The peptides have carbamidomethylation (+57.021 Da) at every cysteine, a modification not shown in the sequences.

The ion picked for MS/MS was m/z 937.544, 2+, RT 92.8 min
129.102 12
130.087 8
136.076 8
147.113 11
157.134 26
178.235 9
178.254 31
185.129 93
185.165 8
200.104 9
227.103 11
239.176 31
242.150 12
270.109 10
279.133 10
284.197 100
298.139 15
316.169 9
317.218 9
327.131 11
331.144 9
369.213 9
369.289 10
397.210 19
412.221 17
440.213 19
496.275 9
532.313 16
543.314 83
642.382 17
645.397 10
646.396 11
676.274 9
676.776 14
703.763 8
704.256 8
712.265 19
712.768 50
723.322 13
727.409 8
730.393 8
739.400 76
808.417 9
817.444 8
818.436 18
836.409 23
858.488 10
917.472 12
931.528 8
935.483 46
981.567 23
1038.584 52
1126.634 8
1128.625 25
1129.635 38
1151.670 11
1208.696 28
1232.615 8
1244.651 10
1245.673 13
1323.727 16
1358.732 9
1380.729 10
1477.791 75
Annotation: 284.197 b3; 185.129 b2; 543.314 y5; 739.400 y15^2; 1477.791 y15; 1038.584 y10; 1208.696 y12; 157.134 a2; 981.567 y9; 440.213 internal PGDGI; 397.210 internal IGPE; 642.382 y6; 1323.727 y13; 298.139 internal PEA; 129.102 y1-H2O; 147.113 y1; 327.131 internal PGDG; 227.103 internal PE; 1151.670 y11; 1380.729 y14; 270.109 internal PGD; 317.218 y3; 730.393 y15-H2O^2; 130.087 y1-NH3
Rank 1: IAVLPGDGIGPEIVPEAVK [fairly confident]
PTMs: none | Molecular formula: C86H144N20O26 | Theoretical neutral mass: 1873.0561 Da | Matched intensity: 56% | Bonds covered: 13 of 18 | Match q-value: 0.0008
Apparently also in the isolation window: IAMAQLDPTIGDIGGSLAK [z=2] - 316.169 b3; 532.313 y6; 645.397 y7; 817.444 y9; 1128.625 y12

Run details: The sample material stems from Moorella thermoacetica ATCC 39073. Experimental condition: strain: ATCC 39073. Digestion enzyme: trypsin. The instrument was Orbitrap Fusion Lumos, and the fragmentation method was HCD.